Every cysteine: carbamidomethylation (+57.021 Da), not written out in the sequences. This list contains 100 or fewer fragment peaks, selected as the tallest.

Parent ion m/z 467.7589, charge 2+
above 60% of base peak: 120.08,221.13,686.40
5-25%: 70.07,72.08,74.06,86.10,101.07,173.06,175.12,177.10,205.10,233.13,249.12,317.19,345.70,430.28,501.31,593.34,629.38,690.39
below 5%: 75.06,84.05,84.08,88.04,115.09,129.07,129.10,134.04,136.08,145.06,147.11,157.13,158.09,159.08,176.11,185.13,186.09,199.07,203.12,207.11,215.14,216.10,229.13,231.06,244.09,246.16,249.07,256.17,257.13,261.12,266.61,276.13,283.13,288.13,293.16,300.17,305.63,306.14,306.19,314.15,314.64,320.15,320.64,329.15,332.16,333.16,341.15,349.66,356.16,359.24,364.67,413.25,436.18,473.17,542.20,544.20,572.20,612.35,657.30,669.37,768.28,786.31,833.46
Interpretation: TFGQALAAR [99%]
Molecular formula: C41H67N13O12
Calculated monoisotopic mass: 933.5032 Da
Precursor error: +0.0 ppm
Neutral mass: 933.503 Da
Residues the ladder does not order: none
Peak identities: a1 = 74.06, Q-NH3 immonium = 84.05, L/I immonium = 86.10, Q immonium = 101.07, F immonium = 120.08, int AL-CO = 157.13, y1-NH3 = 158.09, y1 = 175.12, int FG-CO = 177.10, int AL = 185.13, int GQ = 186.09, int FG = 205.10, a2 = 221.13, y2-NH3 = 229.13, y2 = 246.16, b2 = 249.12, int ALA = 256.17, int GQA = 257.13, b3-H2O = 288.13, y3-NH3 = 300.17, b3 = 306.14, y3 = 317.19, int FGQ = 333.16, y4-NH3 = 413.25, y4 = 430.28, y5 = 501.31, y6-NH3 = 612.35, y6 = 629.38, y7-NH3 = 669.37, y7 = 686.40, y8 = 833.46
Further peaks fit a co-eluting peptide: DGAPYALAR (2+, m/z 467.24): b2 = 173.06, b3 = 244.09, y3 = 359.24, y5 = 593.34, y6 = 690.39

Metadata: The sample comes from Myxococcus xanthus DK 1622. The study asks how PilY1 and four minor pilins contribute to type IVa pilus extension in Myxococcus xanthus. Label-free proteomics was used on whole-cell extracts of cells grown on CTT agar and on pull-downs of tagged PilY1.3 or PilW3 against tagged GFP controls, to find interaction partners within the pilus machine. Recorded for this sample: strain: DK1622 derivative. The digestion used trypsin. Tandem mass spectra were obtained on Q Exactive.